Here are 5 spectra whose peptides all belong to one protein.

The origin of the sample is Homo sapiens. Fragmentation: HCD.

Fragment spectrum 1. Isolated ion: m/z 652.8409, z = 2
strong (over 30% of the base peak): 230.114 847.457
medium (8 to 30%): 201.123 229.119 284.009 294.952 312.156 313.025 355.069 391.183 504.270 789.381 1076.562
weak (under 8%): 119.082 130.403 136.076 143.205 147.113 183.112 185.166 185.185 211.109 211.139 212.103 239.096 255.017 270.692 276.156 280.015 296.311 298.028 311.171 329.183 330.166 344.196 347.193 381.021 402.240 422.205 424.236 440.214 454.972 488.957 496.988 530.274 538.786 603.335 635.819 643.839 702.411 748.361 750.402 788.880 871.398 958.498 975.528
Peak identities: y1 = 147.113; y2 = 276.156; y3 = 391.183; y4 = 504.270; y5 = 603.335; y6 = 750.402; y7 = 847.457; y7++ = 424.236; y9 = 1076.562; y9++ = 538.786; b2 = 229.119; b3 = 330.166; y8-NH3 = 958.498; y9-NH3++ = 530.274; b2-H2O = 211.109; b3-H2O = 312.156; b4-H2O = 440.214; a2 = 201.123; prec-H2O++ = 643.839; internal TQ-H2O = 212.103; internal TQ = 230.114; internal VTQ-H2O = 311.171; internal VTQ = 329.183; internal PFV = 344.196
Candidates, best first:
  EVTQPFVIDEK	0.99

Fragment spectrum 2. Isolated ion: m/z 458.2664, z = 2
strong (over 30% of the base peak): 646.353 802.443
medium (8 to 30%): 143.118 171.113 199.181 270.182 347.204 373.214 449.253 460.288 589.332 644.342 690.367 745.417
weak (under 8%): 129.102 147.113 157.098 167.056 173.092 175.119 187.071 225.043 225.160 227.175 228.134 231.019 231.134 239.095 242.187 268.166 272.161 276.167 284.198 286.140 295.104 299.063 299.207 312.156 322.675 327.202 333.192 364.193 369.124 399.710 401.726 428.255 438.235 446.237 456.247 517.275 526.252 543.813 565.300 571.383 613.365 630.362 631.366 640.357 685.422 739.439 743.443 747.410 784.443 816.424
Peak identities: y1 = 175.119; y2 = 276.167; y3 = 347.204; y4 = 460.288; y5 = 589.332; y6 = 646.353; y7 = 745.417; y7++ = 373.214; y8 = 802.443; y8++ = 401.726; b2 = 171.113; b3 = 270.182; b4 = 327.202; b5 = 456.247; b5-H2O = 438.235; a2 = 143.118; a3 = 242.187; a4 = 299.207; internal GV-CO = 129.102; internal GV = 157.098; internal AT = 173.092; internal GE = 187.071; internal VGE = 286.140
Candidates, best first:
  LGVGELATR	0.99

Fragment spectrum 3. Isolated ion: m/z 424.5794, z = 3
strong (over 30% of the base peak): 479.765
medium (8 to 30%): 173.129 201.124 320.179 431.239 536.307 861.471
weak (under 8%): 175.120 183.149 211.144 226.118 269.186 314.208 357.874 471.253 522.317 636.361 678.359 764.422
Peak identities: y1 = 175.120; y4 = 522.317; y6 = 764.422; y7 = 861.471; y7++ = 431.239; y8++ = 479.765; y8+++ = 320.179; y9++ = 536.307; y9+++ = 357.874; b2 = 201.124; b3 = 314.208; y8-NH3++ = 471.253; a2 = 173.129; prec++ = 636.361; internal LP-CO = 183.149; internal LP = 211.144; internal PQ = 226.118
Candidates, best first:
  SLLPPQNPHLR	0.99

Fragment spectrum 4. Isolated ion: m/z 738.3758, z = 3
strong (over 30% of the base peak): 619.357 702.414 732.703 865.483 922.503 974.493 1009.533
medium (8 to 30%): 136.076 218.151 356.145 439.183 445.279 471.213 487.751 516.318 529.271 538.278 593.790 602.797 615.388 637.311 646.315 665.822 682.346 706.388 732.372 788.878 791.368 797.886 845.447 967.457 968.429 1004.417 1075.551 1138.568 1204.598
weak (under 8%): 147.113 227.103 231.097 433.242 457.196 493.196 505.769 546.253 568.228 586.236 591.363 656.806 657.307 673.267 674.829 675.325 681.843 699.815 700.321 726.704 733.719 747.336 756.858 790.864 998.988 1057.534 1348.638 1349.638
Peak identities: y1 = 147.113; y2 = 218.151; y4 = 445.279; y5 = 516.318; y6 = 615.388; y7 = 702.414; y8 = 865.483; y8++ = 433.242; y9 = 922.503; y10 = 1009.533; y11 = 1138.568; y15++ = 797.886; y19++ = 1057.534; b5 = 619.357; b7 = 845.447; b8 = 974.493; b8++ = 487.751; b9 = 1075.551; b9++ = 538.278; b10 = 1204.598; b10++ = 602.797; b11++ = 646.315; b12 = 1348.638; b12++ = 674.829; y15-H2O++ = 788.878; b9-H2O++ = 529.271; b10-H2O++ = 593.790; b11-H2O++ = 637.311; b12-H2O++ = 665.822; b13-H2O++ = 747.336; b14-H2O++ = 790.864; b14-NH3++ = 791.368; a5 = 591.363; prec-H2O+++ = 732.372; prec-NH3+++ = 732.703; internal PE = 227.103; internal ET = 231.097; internal PEE = 356.145; internal PEET = 457.196; internal PEETE = 586.236; internal PEETES = 673.267; Imm-Y = 136.076; b12 13C = 1349.638
Candidates, best first:
  VRYSIPEETESGYSVANLAK	0.99

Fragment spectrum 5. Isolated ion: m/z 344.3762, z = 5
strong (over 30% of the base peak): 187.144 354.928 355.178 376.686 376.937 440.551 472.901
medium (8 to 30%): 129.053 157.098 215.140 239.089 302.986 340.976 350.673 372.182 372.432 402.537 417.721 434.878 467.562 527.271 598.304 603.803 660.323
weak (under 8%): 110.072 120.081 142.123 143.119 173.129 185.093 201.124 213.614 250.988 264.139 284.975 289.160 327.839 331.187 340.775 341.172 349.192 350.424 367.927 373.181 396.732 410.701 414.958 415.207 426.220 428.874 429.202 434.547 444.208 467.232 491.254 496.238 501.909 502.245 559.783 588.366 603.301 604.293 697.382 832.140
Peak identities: y2 = 289.160; y3 = 426.220; y3++ = 213.614; y4 = 527.271; y4++ = 264.139; y5 = 598.304; y6 = 697.382; y6++ = 349.192; y7++ = 417.721; y8++ = 491.254; y8+++ = 327.839; y9++ = 559.783; y10++ = 603.301; y10+++ = 402.537; y11++ = 660.323; y11+++ = 440.551; y12+++ = 472.901; y13+++ = 501.909; b2 = 215.140; b9+++ = 341.172; b5-NH3 = 496.238; b9-H2O++ = 502.245; a2 = 187.144; prec-H2O^5 = 340.775; prec-NH3^5 = 340.976; internal SP-CO = 157.098; internal IS-CO = 173.129; internal SP = 185.093; internal IS = 201.124; Imm-H = 110.072; Imm-F = 120.081
Candidates, best first:
  TISPNSHFHVATHNR	0.99

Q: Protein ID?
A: Protocadherin beta-5 (PCDHB5, Q9Y5E4).

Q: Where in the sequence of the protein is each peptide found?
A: VRYSIPEETESGYSVANLAK (31-50), LGVGELATR (54-62), TISPNSHFHVATHNR (171-185), EVTQPFVIDEK (286-296), SLLPPQNPHLR (488-498).

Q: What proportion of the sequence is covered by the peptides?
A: 66 out of 795 residues (8%).